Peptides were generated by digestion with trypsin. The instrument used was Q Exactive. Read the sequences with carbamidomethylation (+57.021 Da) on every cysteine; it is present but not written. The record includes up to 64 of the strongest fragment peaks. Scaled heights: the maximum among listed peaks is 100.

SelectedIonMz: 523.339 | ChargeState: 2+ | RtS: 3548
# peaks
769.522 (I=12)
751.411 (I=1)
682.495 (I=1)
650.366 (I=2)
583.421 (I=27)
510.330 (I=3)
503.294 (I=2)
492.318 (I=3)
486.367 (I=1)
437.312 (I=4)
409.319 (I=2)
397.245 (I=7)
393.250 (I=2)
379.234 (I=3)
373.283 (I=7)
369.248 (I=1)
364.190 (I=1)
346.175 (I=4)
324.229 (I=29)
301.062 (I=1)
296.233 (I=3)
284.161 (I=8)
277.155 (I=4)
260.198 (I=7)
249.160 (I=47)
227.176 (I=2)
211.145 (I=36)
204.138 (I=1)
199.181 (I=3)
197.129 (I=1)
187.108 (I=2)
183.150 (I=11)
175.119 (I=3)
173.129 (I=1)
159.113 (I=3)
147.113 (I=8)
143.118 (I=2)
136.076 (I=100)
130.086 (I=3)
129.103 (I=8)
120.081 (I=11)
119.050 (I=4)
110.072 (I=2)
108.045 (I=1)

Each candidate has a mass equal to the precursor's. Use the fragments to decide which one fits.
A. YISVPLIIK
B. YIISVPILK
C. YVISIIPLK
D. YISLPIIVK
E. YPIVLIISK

Answer: A
Matched b and y ions by option: 9 for A, 5 for B, 3 for C, 5 for D and 1 for E.

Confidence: 0.99
Peak assignments: y1-H2O+ at 129.103, y1-NH3+ at 130.086, imm Y at 136.076, y1+ at 147.113, int(SV-CO) at 159.113, int(PL-CO) at 183.150, int(SV) at 187.108, int(VP) at 197.129, int(LI-CO) at 199.181, int(PL) at 211.145, int(LI) at 227.176, a2+ at 249.160, y2+ at 260.198, b2+ at 277.155, int(SVP) at 284.161, int(PLI) at 324.229, b3-H2O+ at 346.175, b3+ at 364.190, y3+ at 373.283, int(ISVP) at 397.245, int(PLII) at 437.312, y4+ at 486.367, y5+ at 583.421, y6+ at 682.495, y7+ at 769.522